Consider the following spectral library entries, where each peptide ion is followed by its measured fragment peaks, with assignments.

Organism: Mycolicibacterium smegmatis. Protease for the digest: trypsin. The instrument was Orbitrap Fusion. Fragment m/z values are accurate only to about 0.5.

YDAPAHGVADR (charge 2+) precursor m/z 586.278
Mz 129.14 Int 5
Mz 136.08 Int 44
Mz 141.07 Int 15
Mz 169.08 Int 11
Mz 175.19 Int 37 y1
Mz 209.10 Int 5
Mz 233.12 Int 9
Mz 240.15 Int 5
Mz 251.04 Int 16 a2
Mz 272.13 Int 5 y2-H2O
Mz 279.16 Int 56 b2
Mz 280.09 Int 6
Mz 306.14 Int 8
Mz 327.78 Int 80 y6²⁺
Mz 345.86 Int 8
Mz 350.11 Int 10 b3
Mz 361.27 Int 12 y3
Mz 363.30 Int 20 y7²⁺
Mz 368.21 Int 13
Mz 402.72 Int 13 y8-H2O²⁺
Mz 411.84 Int 100 y8²⁺
Mz 413.25 Int 6
Mz 447.21 Int 59 b4
Mz 447.82 Int 20
Mz 460.24 Int 9 y4
Mz 480.38 Int 6
Mz 495.87 Int 6 y10-H2O²⁺
Mz 504.78 Int 14 y10²⁺
Mz 517.30 Int 64 y5
Mz 518.24 Int 11
Mz 577.44 Int 12 precursor-H2O²⁺
Mz 623.36 Int 5
Mz 654.37 Int 36 y6
Mz 655.33 Int 12 b6
Mz 725.38 Int 33 y7
Mz 726.30 Int 7 y7 13C
Mz 822.49 Int 62 y8
Mz 823.53 Int 19 y8 13C
Mz 893.43 Int 13 y9
Mz 1008.51 Int 11 y10
Posterior probability: 0.99

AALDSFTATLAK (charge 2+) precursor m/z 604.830
Mz 129.16 Int 88 y1-H2O
Mz 130.09 Int 34
Mz 143.01 Int 91 b2
Mz 147.01 Int 55 y1
Mz 157.16 Int 95
Mz 158.01 Int 34
Mz 159.04 Int 90
Mz 175.17 Int 45
Mz 183.04 Int 35
Mz 185.11 Int 59
Mz 186.06 Int 32
Mz 187.12 Int 46
Mz 201.26 Int 48
Mz 211.19 Int 34
Mz 215.20 Int 37
Mz 218.22 Int 52 y2
Mz 229.23 Int 100
Mz 230.18 Int 36
Mz 256.15 Int 53 b3
Mz 331.29 Int 54 y3
Mz 371.57 Int 40
Mz 389.19 Int 32
Mz 410.58 Int 50
Mz 432.31 Int 55 y4
Mz 490.22 Int 35
Mz 504.23 Int 43
Mz 516.54 Int 32
Mz 531.31 Int 38
Mz 573.31 Int 55
Mz 585.26 Int 47
Mz 598.63 Int 32
Mz 672.33 Int 39
Mz 751.30 Int 64 y7
Mz 756.86 Int 32
Mz 764.97 Int 33
Mz 839.70 Int 83
Mz 868.53 Int 34
Mz 920.49 Int 48
Mz 953.47 Int 80 y9
Mz 954.61 Int 66
Posterior probability: 0.99

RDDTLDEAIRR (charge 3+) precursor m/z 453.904
Mz 129.10 Int 12 a1
Mz 136.08 Int 41
Mz 157.14 Int 16 y1-H2O
Mz 175.15 Int 75 y1
Mz 185.18 Int 11
Mz 207.16 Int 37
Mz 209.20 Int 15
Mz 235.15 Int 31
Mz 237.15 Int 11
Mz 249.55 Int 10
Mz 258.30 Int 49 y4²⁺
Mz 272.11 Int 13 b2
Mz 306.18 Int 20
Mz 313.64 Int 22
Mz 314.32 Int 32
Mz 322.83 Int 100 y5²⁺
Mz 387.20 Int 41 b3
Mz 404.36 Int 20
Mz 427.29 Int 23 y3-NH3
Mz 448.31 Int 49 precursor-H2O³⁺
Mz 470.25 Int 13 b4-H2O
Mz 487.35 Int 25 y8²⁺
Mz 488.23 Int 56 b4
Mz 498.39 Int 25 y4-NH3
Mz 503.36 Int 34
Mz 507.91 Int 10
Mz 544.83 Int 14 y9²⁺
Mz 593.71 Int 11
Mz 601.36 Int 14 b5
Mz 602.40 Int 54 y10²⁺
Mz 603.36 Int 11
Mz 627.37 Int 14 y5-NH3
Mz 644.39 Int 12 y5
Mz 671.45 Int 12
Mz 672.35 Int 10
Mz 673.43 Int 32
Mz 699.46 Int 19
Mz 716.36 Int 40 b6
Mz 717.44 Int 19 b6 13C
Mz 845.40 Int 11 b7
Posterior probability: 0.99